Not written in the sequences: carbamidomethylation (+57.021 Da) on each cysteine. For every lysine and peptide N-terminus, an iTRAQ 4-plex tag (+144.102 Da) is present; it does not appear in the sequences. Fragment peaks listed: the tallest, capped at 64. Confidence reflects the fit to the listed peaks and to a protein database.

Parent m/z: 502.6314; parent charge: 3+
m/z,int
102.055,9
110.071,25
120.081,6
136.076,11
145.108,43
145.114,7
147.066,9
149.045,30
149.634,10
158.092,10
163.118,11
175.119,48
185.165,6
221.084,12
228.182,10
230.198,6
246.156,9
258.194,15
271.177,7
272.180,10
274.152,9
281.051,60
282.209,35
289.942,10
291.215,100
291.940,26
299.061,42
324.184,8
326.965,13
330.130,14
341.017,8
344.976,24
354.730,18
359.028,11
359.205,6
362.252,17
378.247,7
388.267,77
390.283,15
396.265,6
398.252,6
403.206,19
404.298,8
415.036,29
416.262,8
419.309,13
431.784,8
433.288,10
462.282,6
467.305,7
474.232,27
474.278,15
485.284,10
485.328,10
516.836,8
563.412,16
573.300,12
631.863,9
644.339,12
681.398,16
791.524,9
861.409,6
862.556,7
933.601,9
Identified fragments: 291.215 is y1 +K; 563.412 is y2 +K; 282.209 is y2(2+); 791.524 is y4 +LD; 396.265 is y4(2+); 862.556 is y5 +A; 431.784 is y5(2+); 933.601 is y6 +A; 467.305 is y6(2+); 516.836 is y7(2+) +V; 631.863 is y9(2+) +DD; 359.205 is b2 +VD; 474.232 is b3 +D; 573.300 is b4 +V; 644.339 is b5 +A; 330.130 is DDV internal; 145.108 is cleaved tag
Suggested sequence: VDDVAALDKK [90%]
Modified residues: only the fixed ones
Bond coverage: 8 of 9
Measured neutral mass: 1504.872 Da

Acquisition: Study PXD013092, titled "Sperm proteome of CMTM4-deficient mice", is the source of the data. This one is from Mus musculus. Sample conditions: material: sperm; itraq mix: Cmtm4 knockout and wild type. The proteins were cleaved with trypsin. The spectra were recorded on Q Exactive.